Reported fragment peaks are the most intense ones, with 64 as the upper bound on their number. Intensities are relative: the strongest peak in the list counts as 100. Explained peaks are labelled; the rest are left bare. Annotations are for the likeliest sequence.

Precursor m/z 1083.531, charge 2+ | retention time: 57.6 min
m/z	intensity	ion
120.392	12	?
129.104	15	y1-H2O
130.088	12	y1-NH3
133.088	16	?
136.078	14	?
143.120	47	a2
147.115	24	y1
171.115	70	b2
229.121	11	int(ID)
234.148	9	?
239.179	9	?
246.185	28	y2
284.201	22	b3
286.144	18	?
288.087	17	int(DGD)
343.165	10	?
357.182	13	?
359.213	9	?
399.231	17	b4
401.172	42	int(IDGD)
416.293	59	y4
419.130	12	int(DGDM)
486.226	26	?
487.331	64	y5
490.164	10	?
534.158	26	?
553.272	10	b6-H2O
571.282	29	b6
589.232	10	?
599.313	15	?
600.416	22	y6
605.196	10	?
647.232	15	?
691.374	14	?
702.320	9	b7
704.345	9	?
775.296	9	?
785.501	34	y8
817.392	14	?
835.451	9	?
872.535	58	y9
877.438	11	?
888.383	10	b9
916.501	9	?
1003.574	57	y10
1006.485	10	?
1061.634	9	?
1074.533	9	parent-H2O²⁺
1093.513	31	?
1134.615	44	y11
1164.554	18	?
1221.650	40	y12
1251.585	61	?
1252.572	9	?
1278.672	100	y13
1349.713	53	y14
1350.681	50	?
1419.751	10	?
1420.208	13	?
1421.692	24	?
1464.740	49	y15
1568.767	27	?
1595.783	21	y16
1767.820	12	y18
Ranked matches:
1. AVIDGDMDAGSMMSGQIAGLVK, probability 99%
PTMs: none
Elemental formula: C89H152N24O32S3
Bond coverage: 17 of 21
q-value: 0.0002
From protein: Probable nitronate monooxygenase (fabK, A0A2R8A060)
Position in protein: 269-290
Species: Carnobacterium divergens
Observed mass: 2165.047 Da
Stretches of unproven order: A1-V2, G5-D6, G15-Q16, G19-L20
Probably mixed in: GLDAEIFAVSASEADTNLESK [z=2] - 234.148 (y2), 286.144 (b3), 357.182 (b4), 486.226 (b5), 599.313 (b6), 691.374 (y6), 877.438 (y8), 1006.485 (y9), 1093.513 (y10), 1164.554 (y11), 1251.585 (y12), 1421.692 (y14), 1568.767 (y15)

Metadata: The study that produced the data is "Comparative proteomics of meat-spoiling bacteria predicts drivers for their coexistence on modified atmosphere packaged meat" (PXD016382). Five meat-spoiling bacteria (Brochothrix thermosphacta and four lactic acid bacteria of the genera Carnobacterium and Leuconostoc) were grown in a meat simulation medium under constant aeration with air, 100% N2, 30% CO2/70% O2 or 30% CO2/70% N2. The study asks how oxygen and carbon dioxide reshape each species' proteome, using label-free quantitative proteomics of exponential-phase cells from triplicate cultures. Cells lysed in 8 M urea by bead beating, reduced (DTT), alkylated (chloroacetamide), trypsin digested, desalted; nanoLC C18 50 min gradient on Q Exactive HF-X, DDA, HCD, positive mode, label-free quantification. Experimental condition: material: bacterial cells; medium: meat simulation medium; time: exponential growth phase. For digestion, trypsin was used. Instrument = Q Exactive HF-X; fragmentation = HCD.